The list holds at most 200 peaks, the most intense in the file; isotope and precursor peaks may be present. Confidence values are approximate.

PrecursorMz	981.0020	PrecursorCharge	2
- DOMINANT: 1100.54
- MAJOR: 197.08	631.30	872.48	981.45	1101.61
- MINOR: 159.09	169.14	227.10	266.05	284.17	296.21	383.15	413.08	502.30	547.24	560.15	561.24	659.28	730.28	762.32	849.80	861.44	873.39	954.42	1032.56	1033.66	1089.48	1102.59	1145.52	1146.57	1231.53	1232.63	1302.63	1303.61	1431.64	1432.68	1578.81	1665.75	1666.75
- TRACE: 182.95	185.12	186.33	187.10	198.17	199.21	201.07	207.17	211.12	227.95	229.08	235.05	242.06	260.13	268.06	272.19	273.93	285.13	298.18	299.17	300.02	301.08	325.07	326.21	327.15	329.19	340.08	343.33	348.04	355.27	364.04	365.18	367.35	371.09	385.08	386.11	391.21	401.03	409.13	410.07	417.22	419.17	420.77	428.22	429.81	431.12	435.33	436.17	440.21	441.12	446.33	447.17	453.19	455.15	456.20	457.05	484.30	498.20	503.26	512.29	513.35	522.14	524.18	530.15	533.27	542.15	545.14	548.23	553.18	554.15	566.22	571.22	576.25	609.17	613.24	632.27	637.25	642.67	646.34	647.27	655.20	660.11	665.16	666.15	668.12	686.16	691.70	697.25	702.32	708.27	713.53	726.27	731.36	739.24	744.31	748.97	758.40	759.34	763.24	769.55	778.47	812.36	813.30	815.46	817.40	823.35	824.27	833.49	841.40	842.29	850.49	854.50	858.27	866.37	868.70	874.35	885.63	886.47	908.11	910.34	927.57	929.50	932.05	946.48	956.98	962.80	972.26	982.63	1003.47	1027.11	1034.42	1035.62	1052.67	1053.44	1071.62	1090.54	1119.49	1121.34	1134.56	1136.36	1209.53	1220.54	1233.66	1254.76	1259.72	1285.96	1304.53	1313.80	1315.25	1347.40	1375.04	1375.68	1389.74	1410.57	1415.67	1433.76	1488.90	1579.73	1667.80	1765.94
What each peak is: imm. W (159.09), a2 (169.14), b2 (197.08), y2 (260.13), b3 (296.21), a4 (355.27), b4-H2O (365.18), b4 (383.15), y3-H2O (428.22), y3 (446.33), a5 or y8^2+ (502.30), b5-H2O (512.29), y4 (547.24), a6 (631.30), y5 (646.34), b6 (659.28), b6 isotope (660.11), a7 (702.32), b7 (730.28), b7 isotope (731.36), y6-NH3 (758.40), b8 (861.44), y7 (872.48), y7 isotope (873.39), y8 (1003.47), b10 (1089.48), b10 isotope (1090.54), y9 (1100.54), y9 isotope (1101.61), y10 (1231.53), y11 (1302.63), y11 isotope (1303.61), y12 (1431.64), y13 (1578.81), y13 isotope (1579.73), y14 (1665.75), y14 isotope (1666.75)
Top candidate: VPVSFEAMPMPEVTWLK (0.99)
Formula: C92H141N19O24S2; Theoretical neutral mass: 1959.9838 Da; Mass error: +2.9 ppm; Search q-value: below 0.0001; Protein's organism: Homo sapiens; Precursor neutral mass: 1959.989 Da; Order taken from the database: V1-P2, P11-E12, L16-K17

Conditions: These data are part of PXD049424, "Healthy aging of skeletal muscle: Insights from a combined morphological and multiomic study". The biological material was derived from Homo sapiens. The sample: material: skeletal muscle biopsy; clinical group: healthy (no neuromuscular disorder); extract: whole tissue protein lysate, tryptic digest. The digesting enzyme was trypsin. Data were collected with HCD fragmentation on Orbitrap Fusion Lumos. MS2 resolution: low (0.5 m/z tolerance).